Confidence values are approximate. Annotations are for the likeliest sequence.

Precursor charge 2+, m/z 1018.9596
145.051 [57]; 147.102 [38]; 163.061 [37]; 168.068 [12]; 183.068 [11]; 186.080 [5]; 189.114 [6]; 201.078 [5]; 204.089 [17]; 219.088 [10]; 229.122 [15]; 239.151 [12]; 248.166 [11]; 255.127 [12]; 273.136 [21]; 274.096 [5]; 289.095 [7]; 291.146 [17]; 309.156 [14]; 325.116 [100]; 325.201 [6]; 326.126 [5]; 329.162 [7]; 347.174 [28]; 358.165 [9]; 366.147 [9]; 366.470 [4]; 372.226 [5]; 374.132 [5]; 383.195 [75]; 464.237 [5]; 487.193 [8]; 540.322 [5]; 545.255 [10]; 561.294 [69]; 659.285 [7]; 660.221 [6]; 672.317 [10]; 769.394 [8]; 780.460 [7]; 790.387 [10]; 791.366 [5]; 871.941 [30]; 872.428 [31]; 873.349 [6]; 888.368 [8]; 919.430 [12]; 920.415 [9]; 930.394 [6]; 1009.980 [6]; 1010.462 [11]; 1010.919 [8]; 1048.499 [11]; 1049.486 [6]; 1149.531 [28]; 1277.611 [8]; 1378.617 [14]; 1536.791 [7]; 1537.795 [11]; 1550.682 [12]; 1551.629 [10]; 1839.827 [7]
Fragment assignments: 248.17: y2 +TK; 464.24: y4 +SE; 561.29: y5 +P; 790.39: y7 +TQ; 919.43: y8 +E; 1048.50: y9 +E; 1149.53: y10 +T; 1277.61: y11 +Q; 1378.62: y12 +T; 1550.68: y14 +GD; 229.12: b2 +LD; 358.17: b3 +E; 888.37: b8; 672.32: y6-NH3
ID: LDEEGDTQTEETQPSETK
Chance of being right: 99%
Chemical formula: C81H129N21O40
Mass error: +16.7 ppm
Protein: Eukaryotic translation initiation factor 2 subunit 2 (EIF2S2, P20042)
Residues: 25-42

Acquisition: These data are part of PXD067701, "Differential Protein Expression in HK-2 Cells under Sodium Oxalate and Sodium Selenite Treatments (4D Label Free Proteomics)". Species: Homo sapiens. The sample: strain: HK-2; material: cells; treatment: sodium oxalate. Peptides were produced with trypsin as the protease. Note that the data were acquired on Q Exactive with HCD fragmentation.